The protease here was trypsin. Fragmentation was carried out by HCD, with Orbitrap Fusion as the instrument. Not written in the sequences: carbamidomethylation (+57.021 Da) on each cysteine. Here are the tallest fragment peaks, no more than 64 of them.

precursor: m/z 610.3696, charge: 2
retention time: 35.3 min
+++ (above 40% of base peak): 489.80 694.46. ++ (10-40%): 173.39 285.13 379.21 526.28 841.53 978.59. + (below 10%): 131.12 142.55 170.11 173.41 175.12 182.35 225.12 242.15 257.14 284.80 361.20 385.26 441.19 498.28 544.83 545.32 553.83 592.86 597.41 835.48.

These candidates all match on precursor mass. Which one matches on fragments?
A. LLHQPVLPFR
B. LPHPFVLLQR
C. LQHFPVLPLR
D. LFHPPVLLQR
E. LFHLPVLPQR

C

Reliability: 99%
Fragment annotation:
mz,ion
694.46,y6
489.80,y8++
841.53,y7
379.21,b3
978.59,y8
285.13,internal HF
526.28,b4
257.14,internal HF-CO
498.28,a4
545.32,y9-NH3++
385.26,y3
242.15,b2
553.83,y9++
175.12,y1
835.48,b7
361.20,b3-H2O
597.41,y5
225.12,b2-NH3